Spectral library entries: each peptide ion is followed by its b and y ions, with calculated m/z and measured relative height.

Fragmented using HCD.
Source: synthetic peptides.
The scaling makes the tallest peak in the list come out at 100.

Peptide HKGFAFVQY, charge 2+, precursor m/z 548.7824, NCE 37
182.081	74	y1
266.161	42	b2
310.140	15	y2
323.183	7	b3
344.682	20	b6²⁺
394.216	7	b7²⁺
470.251	9	b4
541.288	36	b5
688.357	100	b6
787.425	41	b7
915.484	6	b8

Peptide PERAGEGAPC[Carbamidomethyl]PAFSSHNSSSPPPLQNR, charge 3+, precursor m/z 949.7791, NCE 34
175.119	9	y1
289.162	5	y2
362.709	9	y6²⁺
383.204	6	b3
384.685	2	b8²⁺
411.235	14	y7²⁺
417.220	5	y3
433.212	5	b9²⁺
454.241	2	b4
513.227	9	b10²⁺
530.305	3	y4
561.753	4	b11²⁺
597.272	11	b12²⁺
627.357	17	y5
640.305	11	b6
667.334	9	y12²⁺
670.806	3	b13²⁺
697.326	6	b7
724.410	30	y6
754.366	3	y14²⁺
768.363	41	b8
821.463	100	y7
826.368	10	b16²⁺
827.900	3	y15²⁺
865.416	4	b9
883.389	17	b17²⁺
908.495	31	y8
911.945	9	y17²⁺
926.905	9	b18²⁺
970.421	3	b19²⁺
995.527	26	y9
1013.937	5	b20²⁺
1025.447	23	b10
1040.487	5	y19²⁺
1082.559	41	y10
1193.537	11	b12
1196.602	42	y11
1333.661	9	y12
1340.605	11	b13
1420.693	5	y13
1427.637	7	b14
1507.725	8	y14
1514.669	9	b15

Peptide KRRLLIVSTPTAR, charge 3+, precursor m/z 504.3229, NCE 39
175.119	86	y1
221.156	17	b3²⁺
222.632	28	y4²⁺
246.156	8	y2
273.156	4	y5²⁺
277.698	7	b4²⁺
285.203	2	b2
334.240	16	b5²⁺
347.204	13	y3
390.782	18	b6²⁺
440.316	11	b7²⁺
441.304	3	b3
444.257	100	y4
483.832	8	b8²⁺
534.356	23	b9²⁺
545.304	24	y5
554.389	1	b4
582.882	3	b10²⁺
613.883	7	y11²⁺
632.336	98	y6
667.473	3	b5
668.925	8	b12²⁺
731.405	44	y7
780.557	2	b6
844.489	9	y8
957.573	4	y9
1070.657	3	y10

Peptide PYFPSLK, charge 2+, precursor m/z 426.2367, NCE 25
147.113	21	y1
260.197	5	y2
261.123	53	b2
347.229	6	y3
408.192	17	b3
444.282	51	y4
505.245	2	b4
591.350	100	y5
592.277	3	b5
705.361	5	b6
754.413	90	y6

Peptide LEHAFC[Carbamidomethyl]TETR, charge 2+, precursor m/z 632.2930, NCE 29
175.119	3	y1
243.134	3	b2
276.167	15	y2
380.193	24	b3
451.230	12	b4
506.257	4	y4
511.230	100	y8²⁺
575.751	6	y9²⁺
598.298	4	b5
666.288	14	y5
758.329	1	b6
813.356	47	y6
884.393	52	y7
988.419	3	b8
1021.452	15	y8
1150.495	1	y9